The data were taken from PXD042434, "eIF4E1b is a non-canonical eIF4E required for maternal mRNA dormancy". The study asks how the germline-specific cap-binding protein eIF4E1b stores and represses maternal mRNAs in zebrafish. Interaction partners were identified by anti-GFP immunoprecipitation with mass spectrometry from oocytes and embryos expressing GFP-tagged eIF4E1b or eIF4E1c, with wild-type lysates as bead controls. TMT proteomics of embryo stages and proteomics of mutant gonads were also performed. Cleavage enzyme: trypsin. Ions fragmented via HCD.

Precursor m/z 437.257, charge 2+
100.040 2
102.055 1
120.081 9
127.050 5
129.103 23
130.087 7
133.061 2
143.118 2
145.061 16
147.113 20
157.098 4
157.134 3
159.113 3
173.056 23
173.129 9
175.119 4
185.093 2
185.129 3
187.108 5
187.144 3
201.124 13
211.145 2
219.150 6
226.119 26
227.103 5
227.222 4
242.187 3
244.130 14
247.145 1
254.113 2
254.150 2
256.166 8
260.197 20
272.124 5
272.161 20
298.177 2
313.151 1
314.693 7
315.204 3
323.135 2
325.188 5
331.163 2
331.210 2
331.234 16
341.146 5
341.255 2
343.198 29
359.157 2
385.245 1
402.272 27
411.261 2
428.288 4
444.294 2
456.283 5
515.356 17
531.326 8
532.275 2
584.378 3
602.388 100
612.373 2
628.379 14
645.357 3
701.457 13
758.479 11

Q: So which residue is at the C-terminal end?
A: K (lysine).

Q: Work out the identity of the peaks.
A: 147.113: y1; 260.197: y2; 331.234: y3; 402.272: y4; 515.356: y5; 602.388: y6; 701.457: y7; 758.479: y8; 173.056: b2; 272.124: b3; 359.157: b4; 129.103: y1-18; 130.087: y1-17; 242.187: y2-18; 385.245: y4-17; 584.378: y6-18; 254.113: b3-18; 341.146: b4-18; 145.061: a2; 244.130: a3; 331.163: a4; 157.098: int GV; 157.134: int LA-28; 159.113: int VS-28; 173.129: int SL-28; 185.129: int LA; 187.108: int VS; 201.124: int SL; 254.150: int SLA-18; 256.166: int LAA; 272.161: int SLA; 343.198: int SLAA

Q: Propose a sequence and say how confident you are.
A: N(deam)GVSLAALK
Chance of being right: 0.99
Alternative assignments: none

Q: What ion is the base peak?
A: m/z 602.388 is y6: the last 6 residues (SLAALK), charge 1+.

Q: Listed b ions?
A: b2, b3 and b4.